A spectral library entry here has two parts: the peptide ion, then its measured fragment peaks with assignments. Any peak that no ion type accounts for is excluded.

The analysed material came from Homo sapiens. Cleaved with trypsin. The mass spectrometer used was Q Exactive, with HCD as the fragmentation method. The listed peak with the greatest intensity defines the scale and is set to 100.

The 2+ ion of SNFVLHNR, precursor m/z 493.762
  86.10 [100] imm L/I
  72.08 [31] imm V
  539.30 [26] y4
  202.08 [20] b2
  638.37 [17] y5
  349.15 [13] b3
  426.22 [13] y3
  785.44 [11] y6
  120.08 [10] imm F
  393.22 [6] y6++
  175.12 [6] y1
  450.25 [5] y7++
  110.07 [5] imm H
  289.16 [4] y2
  561.30 [3] b5
  448.22 [3] b4
  185.06 [3] b2-NH3
  87.06 [2] imm N
  319.69 [2] y5++
  174.09 [2] a2
  112.09 [2] imm R-NH3
Conf.: 0.99

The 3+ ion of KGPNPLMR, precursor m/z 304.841
  70.07 [100] imm P
  419.24 [32] y3
  86.10 [30] imm L/I
  380.19 [25] b4-NH3
  397.22 [23] b4
  258.65 [20] y4++
  175.12 [16] y1
  84.08 [14] imm K-NH3
  516.30 [11] y4
  494.27 [7] b5
  104.05 [7] imm M
  87.06 [6] imm N
  289.13 [5] y2-NH3
  477.25 [5] b5-NH3
  186.12 [5] b2
  295.18 [4] b6-H2O++
  283.18 [3] b3
  155.08 [3] int(GP)
  212.10 [2] int(PN)
  158.09 [2] y1-NH3
  112.09 [2] imm R-NH3
  168.11 [2] b2-H2O
  127.09 [2] int(GP-CO)
  169.10 [1] b2-NH3
Conf.: 0.99

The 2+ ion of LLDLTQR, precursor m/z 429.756
  86.10 [100] imm L/I
  632.34 [79] y5
  199.18 [53] a2
  175.12 [21] y1
  745.42 [18] y6
  517.31 [16] y4
  227.18 [14] b2
  84.04 [11] imm Q-NH3
  404.22 [9] y3
  342.20 [7] b3
  229.12 [5] int(LD)
  201.12 [4] int(LD-CO)
  303.18 [2] y2
  615.31 [2] y5-NH3
  614.33 [1] y5-H2O
  74.06 [1] imm T
  727.41 [1] y6-H2O
  387.20 [1] y3-NH3
  286.15 [1] y2-NH3
  112.09 [1] imm R-NH3
  373.21 [1] y6++
Conf.: 0.99

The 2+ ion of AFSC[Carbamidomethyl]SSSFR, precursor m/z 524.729
  830.34 [100] y7
  191.12 [79] a2
  120.08 [58] imm F
  583.28 [41] y5
  219.11 [29] b2
  743.31 [26] y6
  496.25 [14] y4
  248.07 [9] int(SC[Carbamidomethyl])
  175.12 [6] y1
  372.16 [6] y6++
  306.14 [5] b3
  480.21 [5] y8-H2O++
  812.33 [5] y7-H2O
  515.72 [4] p-H2O++
  406.67 [4] y7-H2O++
  489.21 [4] y8++
  220.07 [4] int(SC[Carbamidomethyl]-CO)
  133.04 [4] imm C(cam)
  415.68 [4] y7++
  235.11 [4] int(FS)
  409.22 [3] y3
  207.11 [3] int(FS-CO)
  305.16 [2] y2-NH3
  977.42 [2] y8
  363.16 [2] y6-H2O++
  322.19 [2] y2
Conf.: 0.99